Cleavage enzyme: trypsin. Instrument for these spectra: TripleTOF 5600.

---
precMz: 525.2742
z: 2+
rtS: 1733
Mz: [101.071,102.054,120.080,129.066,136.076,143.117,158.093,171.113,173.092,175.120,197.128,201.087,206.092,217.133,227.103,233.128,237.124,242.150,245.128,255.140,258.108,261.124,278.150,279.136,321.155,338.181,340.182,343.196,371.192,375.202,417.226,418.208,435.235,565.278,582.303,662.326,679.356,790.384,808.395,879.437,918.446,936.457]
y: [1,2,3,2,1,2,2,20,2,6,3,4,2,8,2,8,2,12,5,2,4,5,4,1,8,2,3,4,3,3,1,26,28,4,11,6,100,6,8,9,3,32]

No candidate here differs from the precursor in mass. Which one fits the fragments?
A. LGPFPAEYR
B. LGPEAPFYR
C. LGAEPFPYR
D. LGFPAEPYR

Candidate C. Count of matched b and y ions: 5 for A, 6 for B, 12 for C and 6 for D.

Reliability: confident, 99%
Annotation: 101.071 -> internal-GA-CO | 102.054 -> immonium E | 120.080 -> immonium F | 129.066 -> internal-GA | 136.076 -> immonium Y | 143.117 -> a2 | 158.093 -> y1-NH3 | 171.113 -> b2 | 173.092 -> internal-AE-CO | 175.120 -> y1 | 201.087 -> internal-AE | 217.133 -> internal-PF-CO | 227.103 -> internal-EP | 233.128 -> internal-PY-CO | 242.150 -> b3 | 245.128 -> internal-PF | 258.108 -> internal-GAE | 261.124 -> internal-PY | 321.155 -> y2-NH3 | 338.181 -> y2 | 340.182 -> y5 2+ | 343.196 -> a4 | 371.192 -> b4 | 417.226 -> y3-H2O | 418.208 -> y3-NH3 | 435.235 -> y3 | 565.278 -> y4-NH3 | 582.303 -> y4 | 662.326 -> y5-NH3 | 679.356 -> y5 | 790.384 -> y6-H2O | 808.395 -> y6 | 879.437 -> y7 | 918.446 -> y8-H2O | 936.457 -> y8